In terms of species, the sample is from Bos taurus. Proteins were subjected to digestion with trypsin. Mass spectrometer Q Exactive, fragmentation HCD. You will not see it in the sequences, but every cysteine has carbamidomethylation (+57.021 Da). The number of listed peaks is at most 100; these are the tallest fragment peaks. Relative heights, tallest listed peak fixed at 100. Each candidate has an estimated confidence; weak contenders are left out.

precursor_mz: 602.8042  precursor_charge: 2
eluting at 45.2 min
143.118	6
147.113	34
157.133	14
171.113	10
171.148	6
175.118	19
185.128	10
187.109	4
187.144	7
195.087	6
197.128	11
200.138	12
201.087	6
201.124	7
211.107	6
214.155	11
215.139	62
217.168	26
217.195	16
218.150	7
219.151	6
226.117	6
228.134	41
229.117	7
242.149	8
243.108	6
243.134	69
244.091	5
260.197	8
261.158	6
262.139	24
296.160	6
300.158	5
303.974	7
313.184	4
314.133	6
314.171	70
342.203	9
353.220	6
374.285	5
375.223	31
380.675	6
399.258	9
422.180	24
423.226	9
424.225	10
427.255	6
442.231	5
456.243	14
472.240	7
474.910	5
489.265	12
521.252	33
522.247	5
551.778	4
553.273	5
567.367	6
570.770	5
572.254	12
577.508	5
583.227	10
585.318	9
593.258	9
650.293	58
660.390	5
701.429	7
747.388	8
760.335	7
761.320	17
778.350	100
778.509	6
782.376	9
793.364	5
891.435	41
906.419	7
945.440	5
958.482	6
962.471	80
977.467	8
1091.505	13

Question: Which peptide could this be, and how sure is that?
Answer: LEALQEVCSR
Confidence in the match: 99%

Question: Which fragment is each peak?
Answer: 778.350 [y6]; 962.471 [y8]; 314.171 [b3]; 243.134 [b2]; 215.139 [a2]; 650.293 [y5]; 891.435 [y7]; 521.252 [y4]; 422.180 [y3]; 175.118 [y1]; 761.320 [y6-17]; 157.133 [int(AL-28)]; 1091.505 [y9]; 214.155 [int(LQ-28)]; 185.128 [int(AL)]; 399.258 [a4]; 242.149 [int(LQ)]; 760.335 [y6-18]; 229.117 [int(EV)]; 201.124 [int(EV-28)]; 427.255 [b4]; 296.160 [b3-18]; 380.675 [y6-18^2]; 201.087 [int(EA)]; 211.107 [int(EV-18)]; 442.231 [int(EALQ)]; 945.440 [y8-17]; 313.184 [int(ALQ)]